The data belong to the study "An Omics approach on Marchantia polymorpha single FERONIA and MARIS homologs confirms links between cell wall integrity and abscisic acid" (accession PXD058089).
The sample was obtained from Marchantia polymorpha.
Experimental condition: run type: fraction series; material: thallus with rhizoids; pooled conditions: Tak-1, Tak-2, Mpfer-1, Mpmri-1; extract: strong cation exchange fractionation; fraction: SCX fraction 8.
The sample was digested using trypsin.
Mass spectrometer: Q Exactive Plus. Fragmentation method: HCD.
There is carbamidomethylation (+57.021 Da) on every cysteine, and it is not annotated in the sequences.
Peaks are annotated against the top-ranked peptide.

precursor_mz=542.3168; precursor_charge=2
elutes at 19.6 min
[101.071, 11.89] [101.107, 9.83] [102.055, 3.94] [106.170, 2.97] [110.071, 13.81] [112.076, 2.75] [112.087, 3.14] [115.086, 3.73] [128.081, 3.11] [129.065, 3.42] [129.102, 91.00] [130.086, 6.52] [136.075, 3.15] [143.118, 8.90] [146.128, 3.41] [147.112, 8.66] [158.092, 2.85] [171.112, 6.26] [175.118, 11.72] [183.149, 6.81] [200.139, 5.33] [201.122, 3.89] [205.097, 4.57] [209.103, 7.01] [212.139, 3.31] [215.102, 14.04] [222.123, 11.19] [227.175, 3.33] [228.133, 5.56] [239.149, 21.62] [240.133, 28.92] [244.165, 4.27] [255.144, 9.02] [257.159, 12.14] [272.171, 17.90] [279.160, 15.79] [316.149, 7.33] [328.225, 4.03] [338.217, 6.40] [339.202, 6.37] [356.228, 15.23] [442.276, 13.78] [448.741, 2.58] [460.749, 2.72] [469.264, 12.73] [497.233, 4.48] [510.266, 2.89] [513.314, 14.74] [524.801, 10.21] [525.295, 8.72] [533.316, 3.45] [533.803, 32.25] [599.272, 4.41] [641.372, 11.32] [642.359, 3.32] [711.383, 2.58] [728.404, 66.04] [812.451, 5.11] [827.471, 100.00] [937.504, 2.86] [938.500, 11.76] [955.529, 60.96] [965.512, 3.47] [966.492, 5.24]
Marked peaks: 175.12 y1+ +R | 272.17 y2+ +P | 442.28 y4+ +GL | 513.31 y5+ +A | 641.37 y6+ +Q | 728.40 y7+ +S | 827.47 y8+ +V | 955.53 y9+ +Q | 257.16 b2+ +KQ | 356.23 b3+ +V | 642.36 b6+ +SQA | 158.09 y1-NH3+ | 255.14 y2-NH3+ | 711.38 y7-NH3+ | 938.50 y9-NH3+ | 469.26 y9-H2O++ | 239.15 b2-H2O+ | 240.13 b2-NH3+ | 338.22 b3-H2O+ | 339.20 b3-NH3+ | 101.11 a1+ | 533.32 precursor-H2O++ | 533.80 precursor-NH3++ | 129.07 int. AG | 143.12 int. GL-CO | 171.11 int. GL | 200.14 int. QV-CO | 228.13 int. QV | 101.07 immonium Q | 112.09 immonium R-NH3
Putative peptide: KQVSQAGLPR
Reliability: 99%
Runners-up: -
Modified residues: none | Monoisotopic mass: 1082.6196 Da | Share of listed intensity explained: 65% | Neutral mass: 1082.619 Da